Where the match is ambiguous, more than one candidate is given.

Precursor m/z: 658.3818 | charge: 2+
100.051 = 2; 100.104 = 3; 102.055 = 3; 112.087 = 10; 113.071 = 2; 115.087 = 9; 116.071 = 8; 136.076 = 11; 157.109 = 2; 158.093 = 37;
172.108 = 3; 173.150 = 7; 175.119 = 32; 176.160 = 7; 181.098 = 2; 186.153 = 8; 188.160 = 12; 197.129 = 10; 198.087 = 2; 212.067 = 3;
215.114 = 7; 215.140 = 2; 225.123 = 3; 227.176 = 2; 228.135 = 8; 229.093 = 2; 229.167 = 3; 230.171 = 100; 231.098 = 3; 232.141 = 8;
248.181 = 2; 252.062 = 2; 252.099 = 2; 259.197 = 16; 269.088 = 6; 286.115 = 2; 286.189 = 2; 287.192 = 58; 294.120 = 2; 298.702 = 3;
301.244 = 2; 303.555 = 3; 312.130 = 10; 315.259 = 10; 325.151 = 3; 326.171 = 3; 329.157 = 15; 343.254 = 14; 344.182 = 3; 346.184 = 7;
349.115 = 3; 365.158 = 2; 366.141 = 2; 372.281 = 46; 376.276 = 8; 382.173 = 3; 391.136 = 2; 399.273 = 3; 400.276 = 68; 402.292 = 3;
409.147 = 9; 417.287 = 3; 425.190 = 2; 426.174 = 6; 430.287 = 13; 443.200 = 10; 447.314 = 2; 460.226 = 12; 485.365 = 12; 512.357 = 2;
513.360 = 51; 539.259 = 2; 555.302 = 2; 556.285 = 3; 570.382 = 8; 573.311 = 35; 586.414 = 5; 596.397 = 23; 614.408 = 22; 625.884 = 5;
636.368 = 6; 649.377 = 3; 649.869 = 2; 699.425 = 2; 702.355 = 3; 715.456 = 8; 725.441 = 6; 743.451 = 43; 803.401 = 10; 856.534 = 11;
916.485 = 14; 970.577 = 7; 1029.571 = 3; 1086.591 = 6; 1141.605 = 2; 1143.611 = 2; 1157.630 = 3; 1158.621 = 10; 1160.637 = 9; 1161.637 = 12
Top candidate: (+229.16)-GLLTELNNGR, 99%
Formula: C53[13C]4H99N16[15N]O18
Theoretical neutral mass: 1314.7459 Da
Explained intensity: 72%
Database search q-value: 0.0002
Protein match: Light harvesting protein (Lhcf18, R1CV07)
Organism: Emiliania huxleyi
Neutral mass: 1314.749 Da
Order not shown by the fragments: none
Ions assigned:
  175.119 y1
  232.141 y2
  346.184 y3
  460.226 y4
  573.311 y5
  702.355 y6
  803.401 y7
  916.485 y8
  1029.571 y9
  287.192 b1
  400.276 b2
  513.360 b3
  614.408 b4
  743.451 b5
  856.534 b6
  970.577 b7
  157.109 y1-H2O
  158.093 y1-NH3
  215.114 y2-NH3
  329.157 y3-NH3
  443.200 y4-NH3
  556.285 y5-NH3
  596.397 b4-H2O
  725.441 b5-H2O
  259.197 a1
  372.281 a2
  485.365 a3
  586.414 a4
  715.456 a5
  649.377 precursor-H2O++
  649.869 precursor-NH3++
  197.129 internal-LT-H2O
  215.140 internal-LT
  227.176 internal-LL
  228.135 internal-LN
  229.093 internal-NN
  231.098 internal-TE
  286.115 internal-NNG
  326.171 internal-LTE-H2O
  344.182 internal-LTE
  102.055 imm E
  112.087 imm R-NH3
  230.171 whole tag

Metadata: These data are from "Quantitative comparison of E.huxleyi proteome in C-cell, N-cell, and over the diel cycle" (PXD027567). Species: Emiliania huxleyi. Proteolytic enzyme: trypsin. Peptides were fragmented with HCD and the spectra were recorded on Q Exactive HF.